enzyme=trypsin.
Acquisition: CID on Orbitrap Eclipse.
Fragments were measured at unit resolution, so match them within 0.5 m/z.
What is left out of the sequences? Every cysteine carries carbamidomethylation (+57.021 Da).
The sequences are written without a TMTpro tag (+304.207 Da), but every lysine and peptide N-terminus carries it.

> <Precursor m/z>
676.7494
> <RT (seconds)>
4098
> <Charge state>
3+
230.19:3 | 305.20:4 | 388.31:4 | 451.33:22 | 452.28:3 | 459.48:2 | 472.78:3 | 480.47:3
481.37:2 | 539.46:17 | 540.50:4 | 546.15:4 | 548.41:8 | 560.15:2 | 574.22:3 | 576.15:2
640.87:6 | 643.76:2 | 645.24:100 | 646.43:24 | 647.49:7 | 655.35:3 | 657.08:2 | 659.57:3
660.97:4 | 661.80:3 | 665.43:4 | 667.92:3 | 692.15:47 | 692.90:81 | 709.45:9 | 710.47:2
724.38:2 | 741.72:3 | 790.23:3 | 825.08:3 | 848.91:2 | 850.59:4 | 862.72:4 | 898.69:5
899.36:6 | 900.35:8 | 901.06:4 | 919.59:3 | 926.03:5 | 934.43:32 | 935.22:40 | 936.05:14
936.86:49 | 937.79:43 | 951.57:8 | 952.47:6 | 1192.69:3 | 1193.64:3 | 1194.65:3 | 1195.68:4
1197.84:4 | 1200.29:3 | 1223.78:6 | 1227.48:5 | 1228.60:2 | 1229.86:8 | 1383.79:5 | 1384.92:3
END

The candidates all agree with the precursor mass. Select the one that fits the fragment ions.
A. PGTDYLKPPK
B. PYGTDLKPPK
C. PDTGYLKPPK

It is A, PGTDYLKPPK. The matched b and y ions number 9 for A, 7 for B and 7 for C.

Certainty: firm, 99%
Fragment ions: {"451.33": "y1", "452.28": "y1 13C", "539.46": "y4++", "548.41": "y2", "645.24": "y3", "646.43": "y3 13C", "692.90": "b7++", "951.57": "b6", "952.47": "b6 13C", "1383.79": "b7", "1384.92": "b7 13C"}